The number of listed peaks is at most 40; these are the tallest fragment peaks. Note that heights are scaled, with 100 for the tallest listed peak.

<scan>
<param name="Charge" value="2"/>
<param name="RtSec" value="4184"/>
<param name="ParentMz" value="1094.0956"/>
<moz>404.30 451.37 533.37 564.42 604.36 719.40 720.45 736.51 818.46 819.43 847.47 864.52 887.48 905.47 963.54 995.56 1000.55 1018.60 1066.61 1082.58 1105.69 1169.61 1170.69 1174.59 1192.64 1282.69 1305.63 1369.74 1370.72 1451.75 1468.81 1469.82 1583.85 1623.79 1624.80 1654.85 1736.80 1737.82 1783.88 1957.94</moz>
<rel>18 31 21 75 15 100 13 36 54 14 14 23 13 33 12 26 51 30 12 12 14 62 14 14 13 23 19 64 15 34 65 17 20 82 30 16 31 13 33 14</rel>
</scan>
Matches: {"[+304.2071]-VEADVSLSSMQGDLK[+304.2071]": 0.99}
Formula: C81[13C]14H161N19[15N]4O32S; Theoretical neutral mass: 2186.1750 Da; Precursor mass error: +0.8 ppm; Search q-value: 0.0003; Protein's organism: Homo sapiens; Measured neutral mass: 2186.177 Da; Residues the ladder does not order: G12-D13
Fragment assignments:
ion	m/z
b1	404.30
y1	451.37
b2	533.37
y2	564.42
b3	604.36
b4	719.40
b4 M+1	720.45
y4	736.51
b5	818.46
b5 M+1	819.43
y5-NH3	847.47
y5	864.52
b6-H2O	887.48
b6	905.47
y6	995.56
b7-H2O	1000.55
b7	1018.60
y7	1082.58
b8	1105.69
y8	1169.61
y8 M+1	1170.69
b9-H2O	1174.59
b9	1192.64
y9	1282.69
b10-H2O	1305.63
y10	1369.74
y10 M+1	1370.72
b11	1451.75
y11	1468.81
y11 M+1	1469.82
y12	1583.85
b13	1623.79
b13 M+1	1624.80
y13	1654.85
b14	1736.80
b14 M+1	1737.82
y14	1783.88

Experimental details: The sample was prepared from Homo sapiens. Sample details: material: retina (macular punch inferior to fovea); mixed in multiplex: post-mortem interval 12 h and 18 h, 7 donors; fraction: high pH fraction 23% acetonitrile. Digestion enzyme: trypsin. Mass spectrometer: Orbitrap Eclipse. Fragmentation method: CID. Fragments were measured at unit resolution, so match them within 0.5 m/z.